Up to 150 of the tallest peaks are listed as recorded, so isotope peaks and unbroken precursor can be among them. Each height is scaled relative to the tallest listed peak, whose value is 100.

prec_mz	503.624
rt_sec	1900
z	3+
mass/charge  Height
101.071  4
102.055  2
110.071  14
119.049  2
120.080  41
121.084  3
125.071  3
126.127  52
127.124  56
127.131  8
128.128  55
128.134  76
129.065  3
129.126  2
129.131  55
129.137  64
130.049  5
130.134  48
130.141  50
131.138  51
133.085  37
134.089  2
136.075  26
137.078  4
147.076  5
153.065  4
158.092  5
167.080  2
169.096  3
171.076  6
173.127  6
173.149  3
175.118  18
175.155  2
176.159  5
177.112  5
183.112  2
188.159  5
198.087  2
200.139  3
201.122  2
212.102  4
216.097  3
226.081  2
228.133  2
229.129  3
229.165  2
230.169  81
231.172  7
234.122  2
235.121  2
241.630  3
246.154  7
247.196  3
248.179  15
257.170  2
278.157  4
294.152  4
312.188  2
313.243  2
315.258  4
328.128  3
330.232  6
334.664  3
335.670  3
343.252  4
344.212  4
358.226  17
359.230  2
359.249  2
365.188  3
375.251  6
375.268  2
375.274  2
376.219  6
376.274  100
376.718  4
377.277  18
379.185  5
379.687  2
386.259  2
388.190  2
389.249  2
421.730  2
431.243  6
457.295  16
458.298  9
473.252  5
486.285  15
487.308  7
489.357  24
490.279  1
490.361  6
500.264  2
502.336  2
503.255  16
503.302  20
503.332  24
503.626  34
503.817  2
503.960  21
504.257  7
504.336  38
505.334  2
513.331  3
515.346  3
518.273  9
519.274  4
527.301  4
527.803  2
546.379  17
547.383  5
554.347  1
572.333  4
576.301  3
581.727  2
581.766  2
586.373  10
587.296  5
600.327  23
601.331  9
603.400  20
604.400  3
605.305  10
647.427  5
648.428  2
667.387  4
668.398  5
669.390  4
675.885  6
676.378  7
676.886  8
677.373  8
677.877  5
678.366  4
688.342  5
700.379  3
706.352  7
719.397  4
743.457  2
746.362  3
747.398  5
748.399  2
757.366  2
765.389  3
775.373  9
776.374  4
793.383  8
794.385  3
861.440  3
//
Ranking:
* [TMT6plex]-NSSSTSLNLK[TMT6plex] (prob. 99%)
Mods: a TMT 6/10/11-plex tag on the N-terminus and a TMT 6/10/11-plex tag on K10; Formula: C58[13C]8H115N15[15N]2O22; Monoisotopic mass: 1507.8612 Da; Explained intensity: 57%
Peak assignments:
* 376.274 = y1
* 230.169 = cleaved tag
* 128.134 = tag reporter
* 129.137 = tag reporter
* 127.124 = tag reporter
* 128.128 = tag reporter
* 129.131 = tag reporter
* 126.127 = tag reporter
* 131.138 = tag reporter
* 130.141 = tag reporter
* 130.134 = tag reporter
* 503.626 = precursor^3
* 489.357 = y2
* 503.960 = precursor^3 iso1
* 603.400 = y3
* 377.277 = y1 iso1
* 586.373 = y3-17
* 605.305 = b4
* 518.273 = b3
* 775.373 = b6-18
* 793.383 = b6
* 127.131 = tag reporter
* 231.172 = cleaved tag iso1
* 706.352 = b5
* 431.243 = b2
* 490.361 = y2 iso1
* 688.342 = b5-18
* 587.296 = b4-18
* 344.212 = b1
* 776.374 = b6-18 iso1
* 519.274 = b3 iso1
* 794.385 = b6 iso1
* 604.400 = y3 iso1
* 765.389 = a6
* 129.126 = tag reporter
* 359.249 = y1-17
* 500.264 = b3-18
* 490.279 = a3

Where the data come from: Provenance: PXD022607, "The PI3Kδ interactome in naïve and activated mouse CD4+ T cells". Source species: Mus musculus. Experimental condition: material: CD4+ T cell blasts; extract: streptavidin affinity purification; mixed: p110δ-AviTag vs control pull-down, unstimulated vs TCR-stimulated. Protein digestion was performed with trypsin. Run on Q Exactive Plus, fragmented with HCD.